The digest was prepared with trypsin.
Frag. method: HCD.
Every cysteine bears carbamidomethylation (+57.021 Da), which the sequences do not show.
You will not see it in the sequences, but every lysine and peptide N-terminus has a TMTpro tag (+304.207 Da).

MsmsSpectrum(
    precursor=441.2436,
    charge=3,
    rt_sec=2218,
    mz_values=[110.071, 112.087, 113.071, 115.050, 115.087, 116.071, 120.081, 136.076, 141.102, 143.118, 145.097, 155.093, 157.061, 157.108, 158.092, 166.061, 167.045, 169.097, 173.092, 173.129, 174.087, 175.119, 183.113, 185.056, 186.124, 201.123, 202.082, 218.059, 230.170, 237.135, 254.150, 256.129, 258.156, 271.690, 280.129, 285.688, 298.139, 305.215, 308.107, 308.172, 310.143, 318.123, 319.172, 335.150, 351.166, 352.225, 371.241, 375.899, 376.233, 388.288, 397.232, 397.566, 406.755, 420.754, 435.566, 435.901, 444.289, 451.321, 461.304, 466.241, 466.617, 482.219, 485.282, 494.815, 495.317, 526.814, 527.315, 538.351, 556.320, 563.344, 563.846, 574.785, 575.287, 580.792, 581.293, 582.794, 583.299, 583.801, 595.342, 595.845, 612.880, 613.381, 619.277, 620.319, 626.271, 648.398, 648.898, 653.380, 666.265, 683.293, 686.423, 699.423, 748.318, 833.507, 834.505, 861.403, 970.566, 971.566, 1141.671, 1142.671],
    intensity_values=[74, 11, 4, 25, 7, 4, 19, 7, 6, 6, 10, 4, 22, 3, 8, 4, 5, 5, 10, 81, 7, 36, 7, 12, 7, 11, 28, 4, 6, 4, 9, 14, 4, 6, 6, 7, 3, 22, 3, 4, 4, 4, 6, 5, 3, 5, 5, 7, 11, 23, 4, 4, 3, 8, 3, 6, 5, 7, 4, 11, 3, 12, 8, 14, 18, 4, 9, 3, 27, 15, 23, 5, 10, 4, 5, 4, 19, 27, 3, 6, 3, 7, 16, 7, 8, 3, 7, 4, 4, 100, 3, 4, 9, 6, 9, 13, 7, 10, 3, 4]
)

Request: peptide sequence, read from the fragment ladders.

Taking the precursor at m/z 441.2436 with its charge of 3+, we get a neutral mass of 1320.709 Da.

y ions: C-terminus first, starting mass water plus a proton (19.018):
y1 175.119: +156.101 = R
y2 335.150: +160.031 = C(+57.02)
y3 482.219: +147.069 = F
y4 619.277: +137.058 = H
y5 748.318: +129.041 = E
y6 861.403: +113.085 = L/I
Intact peptide (MH+) less the final y ion: 460.31 = R with the terminal +304.21

RLEHFCR is the matched peptide, and its calculated mass is 1320.705 Da. Caveat: nothing in these steps tells L from I.

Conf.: 99%
Peaks accounted for:
m/z 110.071: immonium H
m/z 112.087: immonium R-NH3
m/z 120.081: immonium F
m/z 157.108: y1-H2O
m/z 158.092: y1-NH3
m/z 175.119: y1
m/z 305.215: whole tag
m/z 310.143: y4^2
m/z 318.123: y2-NH3
m/z 335.150: y2
m/z 352.225: b3^2
m/z 420.754: b4^2
m/z 435.566: p-NH3^3
m/z 482.219: y3
m/z 485.282: b5-H2O^2
m/z 619.277: y4
m/z 686.423: b3-NH3
m/z 748.318: y5
m/z 861.403: y6